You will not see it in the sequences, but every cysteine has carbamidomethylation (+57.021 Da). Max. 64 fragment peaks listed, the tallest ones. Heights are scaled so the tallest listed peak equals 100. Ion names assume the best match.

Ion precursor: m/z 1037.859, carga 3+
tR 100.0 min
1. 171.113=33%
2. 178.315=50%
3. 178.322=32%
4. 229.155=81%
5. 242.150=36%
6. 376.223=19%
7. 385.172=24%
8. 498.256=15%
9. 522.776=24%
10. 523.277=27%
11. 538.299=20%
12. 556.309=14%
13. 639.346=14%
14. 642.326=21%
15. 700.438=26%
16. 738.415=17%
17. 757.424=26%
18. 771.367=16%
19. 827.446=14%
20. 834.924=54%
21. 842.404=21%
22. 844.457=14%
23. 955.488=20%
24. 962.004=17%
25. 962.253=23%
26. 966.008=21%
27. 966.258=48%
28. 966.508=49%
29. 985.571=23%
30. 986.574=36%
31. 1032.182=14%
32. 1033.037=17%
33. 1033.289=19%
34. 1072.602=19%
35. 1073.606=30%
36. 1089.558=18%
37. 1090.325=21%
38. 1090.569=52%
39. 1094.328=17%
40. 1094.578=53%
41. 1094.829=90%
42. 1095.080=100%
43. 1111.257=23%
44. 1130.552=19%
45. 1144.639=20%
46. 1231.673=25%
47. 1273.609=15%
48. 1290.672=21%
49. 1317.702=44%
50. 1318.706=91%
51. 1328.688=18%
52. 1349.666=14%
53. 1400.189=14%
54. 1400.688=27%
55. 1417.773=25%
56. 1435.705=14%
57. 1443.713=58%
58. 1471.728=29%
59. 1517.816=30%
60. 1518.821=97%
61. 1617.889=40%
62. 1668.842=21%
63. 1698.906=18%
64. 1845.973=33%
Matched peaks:
ion	m/z
b2	171.113
b3	242.150
y5	642.326
y6	771.367
y14²⁺	834.924
y7	842.404
y8	955.488
prec-NH3³⁺	1032.182
b11	1130.552
b24-H2O²⁺	1290.672
b13	1328.688
y23²⁺	1349.666
y24²⁺	1400.189
y24²⁺ isotope	1400.688
y25²⁺	1435.705
b14	1443.713
y14	1668.842
Putative peptide: AVAATDCIAKEVVDPTKCNLLAEKQYGF
Estimated confidence: 90%
PTMs: only the fixed ones | Elemental formula: C136H219N35O44S2

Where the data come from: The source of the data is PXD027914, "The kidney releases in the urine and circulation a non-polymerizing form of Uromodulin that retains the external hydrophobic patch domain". Sampled organism(s): Homo sapiens. Sample conditions: method: Orbitrap Fusion Lumos, chymotrypsin digest, EThcD. Proteolysis: chymotrypsin. Fragmentation was done with HCD.